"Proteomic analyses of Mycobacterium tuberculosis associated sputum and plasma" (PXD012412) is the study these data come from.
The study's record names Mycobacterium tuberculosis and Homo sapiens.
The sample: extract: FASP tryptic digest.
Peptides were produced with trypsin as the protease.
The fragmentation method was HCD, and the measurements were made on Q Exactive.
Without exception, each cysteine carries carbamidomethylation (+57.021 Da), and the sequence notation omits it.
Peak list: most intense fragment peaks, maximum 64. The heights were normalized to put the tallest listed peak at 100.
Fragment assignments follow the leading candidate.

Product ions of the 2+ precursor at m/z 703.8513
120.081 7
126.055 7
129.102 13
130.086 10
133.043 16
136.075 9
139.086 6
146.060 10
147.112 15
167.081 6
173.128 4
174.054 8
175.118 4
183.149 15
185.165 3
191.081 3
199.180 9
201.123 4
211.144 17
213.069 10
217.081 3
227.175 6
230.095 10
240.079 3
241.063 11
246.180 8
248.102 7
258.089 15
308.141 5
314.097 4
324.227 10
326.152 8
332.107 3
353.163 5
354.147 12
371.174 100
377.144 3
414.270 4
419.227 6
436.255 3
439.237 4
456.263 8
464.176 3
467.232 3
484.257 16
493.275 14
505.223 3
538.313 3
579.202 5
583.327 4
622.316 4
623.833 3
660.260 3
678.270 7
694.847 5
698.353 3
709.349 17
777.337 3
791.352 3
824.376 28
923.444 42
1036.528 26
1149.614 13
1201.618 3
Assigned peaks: [(129.102, "y1-H2O+"), (130.086, "y1-NH3+"), (133.043, "a1+"), (147.112, "y1+"), (183.149, "PL-CO internal"), (199.180, "LL-CO internal"), (211.144, "PL internal"), (217.081, "SE internal"), (227.175, "LL internal"), (230.095, "a2+"), (240.079, "b2-H2O+"), (246.180, "y2+"), (248.102, "GW[Trp->Kynurenin] internal"), (258.089, "b2+"), (314.097, "DSE-H2O internal"), (324.227, "PLL internal"), (332.107, "DSE internal"), (353.163, "b3-H2O+"), (371.174, "b3+"), (377.144, "EGW[Trp->Kynurenin] internal"), (419.227, "y3-NH3+"), (436.255, "y3+"), (456.263, "a4+"), (464.176, "SEGW[Trp->Kynurenin] internal"), (484.257, "b4+"), (493.275, "y4+"), (583.327, "b5+"), (622.316, "y5+"), (623.833, "y11++"), (694.847, "parent-H2O++"), (698.353, "b6+"), (709.349, "y6+"), (824.376, "y7+"), (923.444, "y8+"), (1036.528, "y9+"), (1149.614, "y10+")]
Call: CPLLVDSEGW[Trp->Kynurenin]VK
Reliability: good, 90%
Modifications: oxidation to kynurenine on W10
Calculated monoisotopic mass: 1405.6912 Da
Precursor mass error: -2.2 ppm
Intensity explained: 75%
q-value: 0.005
Source protein: Polymeric immunoglobulin receptor (PIGR, P01833)
Precursor neutral mass: 1405.688 Da